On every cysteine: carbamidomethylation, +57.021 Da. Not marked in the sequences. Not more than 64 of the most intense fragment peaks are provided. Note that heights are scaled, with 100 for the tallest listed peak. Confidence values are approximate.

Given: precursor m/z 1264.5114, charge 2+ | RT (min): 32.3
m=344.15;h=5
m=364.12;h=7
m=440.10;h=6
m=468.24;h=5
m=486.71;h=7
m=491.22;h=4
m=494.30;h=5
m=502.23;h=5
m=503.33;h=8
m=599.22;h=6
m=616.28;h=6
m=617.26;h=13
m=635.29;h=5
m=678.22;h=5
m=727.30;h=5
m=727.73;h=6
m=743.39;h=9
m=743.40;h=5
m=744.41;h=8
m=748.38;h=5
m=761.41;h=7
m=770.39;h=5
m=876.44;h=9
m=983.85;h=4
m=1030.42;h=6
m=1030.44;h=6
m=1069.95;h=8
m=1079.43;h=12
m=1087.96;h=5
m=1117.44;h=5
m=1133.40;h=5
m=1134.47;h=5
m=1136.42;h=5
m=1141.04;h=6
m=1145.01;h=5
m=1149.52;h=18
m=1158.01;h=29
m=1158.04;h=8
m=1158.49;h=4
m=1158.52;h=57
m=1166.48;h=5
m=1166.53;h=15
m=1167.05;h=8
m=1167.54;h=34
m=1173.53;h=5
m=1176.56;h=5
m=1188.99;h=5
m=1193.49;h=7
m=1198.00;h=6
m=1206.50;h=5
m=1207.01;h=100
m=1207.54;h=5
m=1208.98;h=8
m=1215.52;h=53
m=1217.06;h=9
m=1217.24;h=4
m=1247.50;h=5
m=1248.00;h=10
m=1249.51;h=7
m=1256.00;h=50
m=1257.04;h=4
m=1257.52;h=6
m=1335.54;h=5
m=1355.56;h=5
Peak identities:
503.33 → y4
761.41 → y6 +EE
876.44 → y7 +D
1136.42 → y18²⁺
743.40 → y6-H2O
1355.56 → y11-H3PO4
502.23 → b4-NH3
616.28 → b5-H2O
617.26 → b5-NH3
1215.52 → prec-H3PO4²⁺
1256.00 → prec-NH3²⁺
Best candidate: QKDFDIAEQNES(ph)S(ph)DEESLRK
Est. probability: 0.90
PTMs: phosphorylation on S12 and phosphorylation on S13 | Elemental formula: C97H156N28O47P2 | Calculated monoisotopic mass: 2527.0153 Da | Precursor error: -2.8 ppm | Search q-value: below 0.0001 | Protein match: DnaJ homolog subfamily C member 1 (DNAJC1, Q96KC8) | Protein positions: 468-487 | Taxon: Homo sapiens | Residues whose order the peaks leave open: Q1-K2, D3-S13, S17-K20

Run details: Sample origin: Homo sapiens. The proteins were cleaved with trypsin. Mass spectrometer: autoflex.